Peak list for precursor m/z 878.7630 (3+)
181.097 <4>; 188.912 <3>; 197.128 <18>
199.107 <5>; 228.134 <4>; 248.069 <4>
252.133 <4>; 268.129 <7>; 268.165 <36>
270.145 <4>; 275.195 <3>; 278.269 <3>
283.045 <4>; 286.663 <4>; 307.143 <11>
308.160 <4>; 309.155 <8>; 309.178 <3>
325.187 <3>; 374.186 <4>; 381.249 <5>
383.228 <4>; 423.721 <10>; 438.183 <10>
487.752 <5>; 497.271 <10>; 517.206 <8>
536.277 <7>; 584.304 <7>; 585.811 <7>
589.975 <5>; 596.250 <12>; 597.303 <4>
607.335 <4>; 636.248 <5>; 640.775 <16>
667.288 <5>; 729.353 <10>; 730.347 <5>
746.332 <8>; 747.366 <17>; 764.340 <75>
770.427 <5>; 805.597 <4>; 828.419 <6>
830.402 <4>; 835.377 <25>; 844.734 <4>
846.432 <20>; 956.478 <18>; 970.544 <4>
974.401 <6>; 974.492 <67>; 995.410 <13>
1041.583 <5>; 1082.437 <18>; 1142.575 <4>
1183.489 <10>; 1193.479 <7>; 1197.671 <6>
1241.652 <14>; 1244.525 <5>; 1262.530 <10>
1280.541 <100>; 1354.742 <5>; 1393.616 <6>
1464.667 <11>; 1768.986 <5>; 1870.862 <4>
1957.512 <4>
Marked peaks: 181.097 [internal PT-H2O]; 197.128 [internal PV]; 199.107 [internal PT]; 228.134 [internal LN]; 248.069 [internal SC[+57.0215]]; 252.133 [b3-H2O]; 268.165 [internal PVA]; 270.145 [b3]; 307.143 [y2]; 325.187 [internal VQP]; 381.249 [internal PVAL]; 383.228 [b4]; 438.183 [y3]; 497.271 [b5]; 517.206 [internal PTSC[+57.0215]A]; 584.304 [b6]; 596.250 [y5]; 640.775 [y12²⁺]; 667.288 [y6]; 729.353 [b7-H2O]; 746.332 [y7-H2O]; 747.366 [b7]; 764.340 [y7]; 828.419 [b8-H2O]; 835.377 [y8]; 846.432 [b8]; 956.478 [b9-H2O]; 974.492 [b9]; 995.410 [y9]; 1082.437 [y10]; 1183.489 [y11]; 1241.652 [b12]; 1262.530 [y12-H2O]; 1280.541 [y12]; 1354.742 [b13]; 1393.616 [y13]; 1464.667 [y14]
First choice: PATLNSYVQPVALPTSC[+57.0215]APAGTMC[+57.0215]K
Match confidence: very high
Close rivals: -
Mods: carbamidomethylation on C17 and carbamidomethylation on C24
Precursor error: +0.8 ppm
Matched intensity: 78%
Measured neutral mass: 2633.267 Da

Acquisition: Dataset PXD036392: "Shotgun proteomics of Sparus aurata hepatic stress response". The biological material was derived from Sparus aurata. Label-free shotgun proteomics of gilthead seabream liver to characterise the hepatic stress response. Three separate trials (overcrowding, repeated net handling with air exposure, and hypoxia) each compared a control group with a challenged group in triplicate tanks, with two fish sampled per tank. Liver proteins extracted in urea/thiourea/CHAPS, cleaned up, SP3 digestion with Trypsin/LysC; 500 ng peptides on nanoLC (50 cm C18 EASY-Spray) coupled to Q Exactive, positive-mode DDA top-10 HCD, label-free. Sample details: material: liver; trial: net handling; time: 45 days. The digesting enzyme was trypsin. Source instrument: Q Exactive.